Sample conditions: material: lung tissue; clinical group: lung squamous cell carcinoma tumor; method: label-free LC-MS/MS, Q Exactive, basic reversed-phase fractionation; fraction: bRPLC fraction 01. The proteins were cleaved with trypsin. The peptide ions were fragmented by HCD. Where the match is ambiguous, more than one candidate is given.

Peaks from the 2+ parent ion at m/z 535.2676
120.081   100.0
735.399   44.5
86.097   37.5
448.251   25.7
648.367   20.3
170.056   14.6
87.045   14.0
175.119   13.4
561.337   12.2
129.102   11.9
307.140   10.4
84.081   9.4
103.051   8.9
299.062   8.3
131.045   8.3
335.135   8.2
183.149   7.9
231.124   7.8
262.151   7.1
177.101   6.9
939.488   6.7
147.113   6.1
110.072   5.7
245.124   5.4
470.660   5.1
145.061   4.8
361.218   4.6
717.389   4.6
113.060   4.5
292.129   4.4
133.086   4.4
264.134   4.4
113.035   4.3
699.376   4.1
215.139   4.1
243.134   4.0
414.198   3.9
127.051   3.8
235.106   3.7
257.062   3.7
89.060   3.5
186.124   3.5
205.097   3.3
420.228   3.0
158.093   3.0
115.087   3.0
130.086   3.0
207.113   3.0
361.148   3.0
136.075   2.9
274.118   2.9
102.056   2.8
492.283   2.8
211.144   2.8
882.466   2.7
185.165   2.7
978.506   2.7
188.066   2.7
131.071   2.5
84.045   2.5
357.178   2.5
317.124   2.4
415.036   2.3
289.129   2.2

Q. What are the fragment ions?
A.
y1+: 175.119
y2+: 262.151
y3+: 361.218
y4+: 448.251
y5+: 561.337
y6+: 648.367
y7+: 735.399
y8+: 882.466
y9+: 939.488
b1+: 131.045
b2+: 188.066
b3+: 335.135
y1-NH3+: 158.093
y2-NH3+: 245.124
y7-H2O+: 717.389
b2-H2O+: 170.056
b3-H2O+: 317.124
a1+: 103.051
a3+: 307.140
int GF-CO: 177.101
int GF: 205.097
int FS-CO: 207.113
int FS: 235.106
int GFS-H2O: 274.118
int GFS: 292.129
Imm-L/I: 86.097
Imm-F: 120.081

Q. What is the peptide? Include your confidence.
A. (+43.01)-SGFSSISVSR (confidence 99%)

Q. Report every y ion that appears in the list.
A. y1, y2, y3, y4, y5, y6, y7, y8 and y9.

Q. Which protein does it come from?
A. Keratin, type II cytoskeletal 6B (KRT6B, P04259), residues 31 to 40 (not unique: other genes encoding it, 1).

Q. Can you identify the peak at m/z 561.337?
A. The peak at m/z 561.337 is y5+: the last 5 residues (ISVSR), charge 1+.

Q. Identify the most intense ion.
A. That's Imm-F at m/z 120.081, in other words the immonium ion of phenylalanine.